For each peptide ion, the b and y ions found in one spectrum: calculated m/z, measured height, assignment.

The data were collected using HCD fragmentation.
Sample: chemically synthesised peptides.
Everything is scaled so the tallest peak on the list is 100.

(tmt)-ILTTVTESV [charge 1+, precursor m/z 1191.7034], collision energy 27
343.254;33 "b1"
435.209;2 "y4"
456.338;39 "b2"
557.386;38 "b3"
658.434;53 "b4"
757.502;100 "b5"
849.456;4 "y8"
858.550;50 "b6"
987.592;81 "b7"
1074.624;46 "b8"

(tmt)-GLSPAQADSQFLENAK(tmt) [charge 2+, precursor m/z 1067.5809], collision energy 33
287.192;26 "b1"
376.276;59 "y1"
400.276;56 "b2"
447.313;37 "y2"
487.308;100 "b3"
561.356;49 "y3"
584.361;2 "b4"
655.398;22 "b5"
690.398;29 "y4"
783.456;29 "b6"
803.482;22 "y5"
824.431;7 "y13++"
854.493;15 "b7"
867.947;2 "y14++"
950.551;20 "y6"
969.520;50 "b8"
1056.552;8 "b9"
1078.609;5 "y7"
1165.641;33 "y8"
1184.611;12 "b10"
1280.668;11 "y9"
1331.679;9 "b11"
1351.706;11 "y10"
1444.763;6 "b12"
1479.764;5 "y11"
1550.801;3 "y12"
1573.806;5 "b13"
1647.854;13 "y13"
1734.886;3 "y14"
1758.886;2 "b15"

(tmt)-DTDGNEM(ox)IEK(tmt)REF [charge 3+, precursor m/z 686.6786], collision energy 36
166.086;3 "y1"
345.197;34 "b1"
404.748;95 "y4++"
446.245;10 "b2"
451.230;8 "y3"
469.269;6 "y5++"
525.811;12 "y6++"
561.272;100 "b3"
599.329;12 "y7++"
618.293;23 "b4"
732.336;34 "b5"
749.382;26 "y10++"
804.403;3 "b10++"
808.488;8 "y4"
857.419;6 "y12++"
861.379;38 "b6"
937.530;5 "y5"
1008.414;5 "b7"

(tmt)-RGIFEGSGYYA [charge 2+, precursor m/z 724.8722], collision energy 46
253.118;85 "y2"
386.271;62 "b1"
416.748;90 "b5++"
443.293;30 "b2"
445.258;100 "b6++"
488.774;80 "b7++"
517.285;48 "b8++"
556.377;29 "b3"
703.445;32 "b4"
832.488;63 "b5"
889.509;54 "b6"
976.541;60 "b7"
1033.563;79 "b8"

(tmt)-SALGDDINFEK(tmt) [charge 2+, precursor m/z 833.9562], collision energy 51
317.202;100 "b1"
376.276;21 "y1"
388.239;63 "b2"
501.323;17 "b3"
505.318;6 "y2"
558.345;7 "b4"
652.387;3 "y3"
673.372;18 "b5"
766.430;1 "y4"
788.399;30 "b6"
901.483;1 "b7"
1015.526;1 "b8"

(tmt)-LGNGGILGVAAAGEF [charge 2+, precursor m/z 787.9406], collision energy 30
166.086;15 "y1"
295.129;8 "y2"
343.254;9 "b1"
352.150;5 "y3"
423.187;9 "y4"
494.225;6 "y5"
514.319;4 "b3"
565.262;4 "y6"
571.340;4 "b4"
628.362;14 "b5"
741.446;60 "b6"
854.530;46 "b7"
911.551;100 "b8"
1010.620;60 "b9"
1081.657;41 "b10"
1152.694;28 "b11"
1223.731;10 "b12"
1280.752;13 "b13"

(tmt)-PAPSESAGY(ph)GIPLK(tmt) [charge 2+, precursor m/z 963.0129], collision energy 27
376.276;42 "y1"
398.260;71 "b2"
489.360;2 "y2"
582.345;4 "b4"
586.413;100 "y3"
699.497;2 "y4"
711.387;17 "b5"
756.518;8 "y5"
764.387;4 "y12++"
798.419;8 "b6"
869.457;10 "b7"
926.478;4 "b8"
999.548;2 "y6"
1056.569;8 "y7"
1127.606;5 "y8"
1169.508;5 "b9"
1214.638;10 "y9"
1226.529;3 "b10"
1339.613;39 "b11"
1527.766;22 "y12"
1549.750;12 "b13"

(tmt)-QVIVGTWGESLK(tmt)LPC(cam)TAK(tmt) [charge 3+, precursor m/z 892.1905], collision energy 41
358.229;100 "b1"
376.276;35 "y1"
447.313;17 "y2"
457.297;80 "b2"
548.361;15 "y3"
570.381;67 "b3"
638.397;5 "y7++"
669.450;27 "b4"
708.391;11 "y4"
726.471;14 "b5"
738.455;7 "y9++"
805.444;87 "y5"
827.519;14 "b6"
831.487;6 "y11++"
879.022;12 "b12++"
918.528;19 "y6"
924.526;3 "y12++"
935.564;2 "b13++"
1003.561;4 "y14++"
1199.662;4 "b9"

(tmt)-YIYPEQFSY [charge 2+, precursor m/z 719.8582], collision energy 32
182.081;12 "y1"
269.113;15 "y2"
393.234;9 "b1"
416.182;2 "y3"
506.318;29 "b2"
669.381;100 "b3"
766.434;1 "b4"
770.336;1 "y6"
895.476;41 "b5"
1023.535;41 "b6"
1170.603;6 "b7"

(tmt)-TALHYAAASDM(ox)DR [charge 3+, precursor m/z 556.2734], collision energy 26
175.119;6 "y1"
326.703;100 "b4++"
402.255;3 "b2"
408.234;59 "b5++"
437.181;5 "y3"
443.753;65 "b6++"
479.271;40 "b7++"
508.211;5 "y9++"
514.790;14 "b8++"
515.339;37 "b3"
552.208;4 "y4"
558.306;2 "b9++"
576.741;4 "y10++"
615.819;6 "b10++"
639.240;17 "y5"
652.398;26 "b4"
710.277;22 "y6"
746.851;3 "b12++"
781.315;35 "y7"
852.352;35 "y8"
1015.415;14 "y9"

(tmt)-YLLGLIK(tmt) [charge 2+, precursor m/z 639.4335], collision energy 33
376.276;73 "y1"
393.234;86 "b1"
489.360;40 "y2"
506.318;84 "b2"
602.444;19 "y3"
619.402;74 "b3"
659.465;100 "y4"
676.423;28 "b4"
772.549;54 "y5"
789.507;35 "b5"
885.633;41 "y6"
902.591;20 "b6"

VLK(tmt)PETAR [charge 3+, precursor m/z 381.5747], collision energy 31
175.119;37 "y1"
213.160;18 "b2"
246.156;5 "y2"
285.712;4 "b3++"
287.153;47 "y5++"
347.204;35 "y3"
465.782;80 "y6++"
476.246;37 "y4"
522.324;15 "y7++"
570.418;17 "b3"
573.299;100 "y5"